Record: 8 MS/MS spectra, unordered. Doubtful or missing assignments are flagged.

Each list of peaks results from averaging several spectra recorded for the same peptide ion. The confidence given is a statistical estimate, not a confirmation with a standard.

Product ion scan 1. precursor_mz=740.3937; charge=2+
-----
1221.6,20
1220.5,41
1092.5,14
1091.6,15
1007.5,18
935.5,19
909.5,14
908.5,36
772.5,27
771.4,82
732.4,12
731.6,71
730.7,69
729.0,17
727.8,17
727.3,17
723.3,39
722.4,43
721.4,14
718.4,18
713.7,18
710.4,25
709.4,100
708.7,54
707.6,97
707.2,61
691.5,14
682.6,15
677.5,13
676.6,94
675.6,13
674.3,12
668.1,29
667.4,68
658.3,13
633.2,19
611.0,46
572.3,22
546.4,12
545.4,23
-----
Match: KSGAEVHPEGVELK (very high)
Bond coverage: 8 of 13
Peak assignments: 709.4 [b7] | 676.6 [y13²⁺] | 771.4 [y7] | 731.6 [p-H2O²⁺] | 667.4 [b13²⁺ or y13-H2O²⁺] | 611.0 [b12²⁺] | 1220.5 [b12] | 908.5 [y8] | 772.5 [y7 M+1] | 710.4 [b7 M+1] | 545.4 [y5] | 572.3 [b6] | 1221.6 [b12 M+1] | 935.5 [b9] | 1007.5 [y9] | 1091.6 [b11] | 909.5 [y8 M+1] | 674.3 [y6]

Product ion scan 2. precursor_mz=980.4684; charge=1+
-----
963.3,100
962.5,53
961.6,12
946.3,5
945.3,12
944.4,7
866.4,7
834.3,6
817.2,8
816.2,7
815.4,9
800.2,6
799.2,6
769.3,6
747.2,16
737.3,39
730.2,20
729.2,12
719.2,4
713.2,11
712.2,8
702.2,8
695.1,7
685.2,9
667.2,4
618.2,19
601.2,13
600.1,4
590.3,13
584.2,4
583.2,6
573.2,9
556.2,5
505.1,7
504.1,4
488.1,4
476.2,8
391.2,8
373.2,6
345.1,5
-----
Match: NEFNLESK (very high)
Bond coverage: 6 of 7
Peak assignments: 963.3 [p-NH3] | 962.5 [p-H2O] | 737.3 [y6] | 618.2 [b5] | 747.2 [b6] | 590.3 [y5 or a5] | 729.2 [b6-H2O] | 573.2 [y5-NH3] | 391.2 [b3] | 476.2 [y4] | 866.4 [y7]

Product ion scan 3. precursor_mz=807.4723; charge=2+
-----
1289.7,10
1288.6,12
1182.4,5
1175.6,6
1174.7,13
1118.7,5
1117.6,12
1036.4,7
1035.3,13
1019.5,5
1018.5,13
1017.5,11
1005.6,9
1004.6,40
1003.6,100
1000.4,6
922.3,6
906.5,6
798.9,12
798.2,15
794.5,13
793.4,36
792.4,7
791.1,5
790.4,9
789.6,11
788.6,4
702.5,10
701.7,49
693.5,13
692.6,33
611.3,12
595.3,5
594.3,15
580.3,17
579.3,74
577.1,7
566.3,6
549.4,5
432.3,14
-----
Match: LVINGKPVTIFQER (very high)
Bond coverage: 8 of 13
Peak assignments: 579.3 [y4] | 701.7 [y12²⁺] | 793.4 [y6] | 692.6 [y5] | 580.3 [y4 M+1] | 432.3 [y3] | 693.5 [y5 M+1] | 794.5 [y6 M+1] | 1174.7 [y10] | 1018.5 [b10-NH3] | 1288.6 [y11] | 1117.6 [y9] | 1017.5 [b10-H2O] | 1289.7 [y11 M+1] | 1175.6 [y10 M+1] | 1118.7 [y9 M+1] | 1019.5 [b10-NH3 M+1]

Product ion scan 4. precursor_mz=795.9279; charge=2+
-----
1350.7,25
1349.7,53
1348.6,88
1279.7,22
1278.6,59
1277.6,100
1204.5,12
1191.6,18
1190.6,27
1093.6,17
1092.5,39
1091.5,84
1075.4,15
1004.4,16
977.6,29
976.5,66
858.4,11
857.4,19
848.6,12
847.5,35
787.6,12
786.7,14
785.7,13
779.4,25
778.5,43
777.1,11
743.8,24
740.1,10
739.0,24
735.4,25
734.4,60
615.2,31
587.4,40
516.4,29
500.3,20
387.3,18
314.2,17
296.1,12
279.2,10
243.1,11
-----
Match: NKASVDELFAEIVR (very high)
Bond coverage: 11 of 13
Peak assignments: 1277.6 [y11] | 1348.6 [y12] | 1091.5 [y9] | 976.5 [y8] | 734.4 [y6] | 1278.6 [y11 M+1] | 1349.7 [y12 M+1] | 587.4 [y5] | 1092.5 [y9 M+1] | 847.5 [y7] | 615.2 [b6] | 977.6 [y8 M+1] | 516.4 [y4] | 1190.6 [y10] | 735.4 [y6 M+1] | 739.0 [y13²⁺] | 500.3 [b5] | 857.4 [b8] | 387.3 [y3] | 1191.6 [y10 M+1] | 314.2 [b3] | 1004.4 [b9] | 1075.4 [b10] | 786.7 [p-H2O²⁺] | 1204.5 [b11] | 296.1 [b3-H2O] | 848.6 [y7 M+1] | 243.1 [b2] | 858.4 [b8 M+1]

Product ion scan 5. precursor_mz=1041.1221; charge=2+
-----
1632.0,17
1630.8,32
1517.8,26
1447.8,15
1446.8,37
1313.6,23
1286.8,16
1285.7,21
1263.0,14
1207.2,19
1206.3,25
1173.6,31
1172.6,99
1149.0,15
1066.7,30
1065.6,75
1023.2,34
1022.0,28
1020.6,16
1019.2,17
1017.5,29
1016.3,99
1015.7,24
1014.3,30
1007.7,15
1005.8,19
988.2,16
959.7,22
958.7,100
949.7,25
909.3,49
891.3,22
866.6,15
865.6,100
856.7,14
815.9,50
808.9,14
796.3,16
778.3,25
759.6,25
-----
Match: ILELLTLIRPNAVALVDAF (high)
Bond coverage: 8 of 18
Peak assignments: 865.6 [b16²⁺] | 958.7 [b18²⁺] | 1016.3 [y10] | 1172.6 [y11] | 1065.6 [b9] | 815.9 [b15²⁺] | 909.3 [b8] | 1446.8 [b13] | 1630.8 [b15] | 1173.6 [y11 M+1] | 1066.7 [b9 M+1] | 1517.8 [b14] | 759.6 [b14²⁺] | 778.3 [b7-H2O] | 891.3 [b8-H2O] | 1285.7 [y12] | 1632.0 [b15 M+1] | 796.3 [b7] | 1286.8 [y12 M+1] | 1447.8 [b13 M+1]

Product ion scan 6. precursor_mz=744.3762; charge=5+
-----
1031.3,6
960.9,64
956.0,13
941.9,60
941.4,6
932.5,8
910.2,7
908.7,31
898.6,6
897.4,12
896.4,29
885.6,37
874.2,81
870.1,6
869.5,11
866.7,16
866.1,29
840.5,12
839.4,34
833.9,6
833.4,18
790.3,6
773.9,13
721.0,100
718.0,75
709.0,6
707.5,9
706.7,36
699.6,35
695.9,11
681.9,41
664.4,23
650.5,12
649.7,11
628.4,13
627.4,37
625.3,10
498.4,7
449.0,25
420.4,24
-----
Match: ILPSVSHKPFASIDQGHINHNWDEVGPDPNQLR (low)
Peak assignments: 960.9 [b26³⁺] | 627.4 [y5] | 839.4 [y7] | 896.4 [y8] | 449.0 [y8²⁺] | 420.4 [y7²⁺] | 628.4 [y5 M+1] | 956.0 [b18-NH3²⁺ or b18-H2O²⁺] | 840.5 [y7 M+1] | 897.4 [y8 M+1] | 498.4 [y9²⁺] | 1031.3 [b28³⁺]

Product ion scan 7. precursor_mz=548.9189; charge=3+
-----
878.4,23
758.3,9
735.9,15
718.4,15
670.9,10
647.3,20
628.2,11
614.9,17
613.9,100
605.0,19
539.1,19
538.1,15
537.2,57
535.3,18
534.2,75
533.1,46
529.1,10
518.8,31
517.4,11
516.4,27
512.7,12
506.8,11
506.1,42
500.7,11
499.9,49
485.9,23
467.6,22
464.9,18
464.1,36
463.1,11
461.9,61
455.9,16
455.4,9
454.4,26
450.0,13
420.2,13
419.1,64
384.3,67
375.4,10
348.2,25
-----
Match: M(ox)ASILDEYEDSLSR (high)
Bond coverage: 3 of 13
Peak assignments: 613.9 [y10²⁺] | 419.1 [b4] | 499.9 [y8²⁺] | 647.3 [b6] | 735.9 [b13²⁺] | 420.2 [b4 M+1] | 758.3 [b7-H2O]

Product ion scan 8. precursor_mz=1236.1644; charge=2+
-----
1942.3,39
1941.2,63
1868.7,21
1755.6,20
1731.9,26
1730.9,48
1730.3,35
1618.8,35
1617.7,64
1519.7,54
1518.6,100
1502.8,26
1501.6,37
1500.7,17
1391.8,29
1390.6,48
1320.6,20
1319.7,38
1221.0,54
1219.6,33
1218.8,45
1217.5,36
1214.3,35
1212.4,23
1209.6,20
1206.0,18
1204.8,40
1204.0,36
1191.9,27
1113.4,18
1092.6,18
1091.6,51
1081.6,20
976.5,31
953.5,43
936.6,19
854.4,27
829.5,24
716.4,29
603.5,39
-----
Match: M(ox)VVANPILVQADIDFLLGELER (very high)
Bond coverage: 13 of 21
Peak assignments: 1518.6 [y13] | 1617.7 [y14] | 1941.2 [y17] | 1519.7 [y13 M+1] | 1091.6 [y9] | 1390.6 [y12] | 1730.9 [y15] | 953.5 [b9] | 1204.8 [y10] | 1942.3 [y17 M+1] | 603.5 [y5] | 1319.7 [y11] | 1618.8 [y14 M+1] | 976.5 [y8] | 716.4 [y6] | 854.4 [b8] | 1731.9 [y15 M+1] | 829.5 [y7] | 1868.7 [b17] | 1320.6 [y11 M+1] | 1081.6 [b10] | 936.6 [b9-NH3] | 1206.0 [y10 M+1] | 1092.6 [y9 M+1] | 1113.4 [y20²⁺] | 1500.7 [y13-H2O]

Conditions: Source species: Rattus norvegicus. Fragmentation by CID. Fragment tolerance: 0.5 m/z.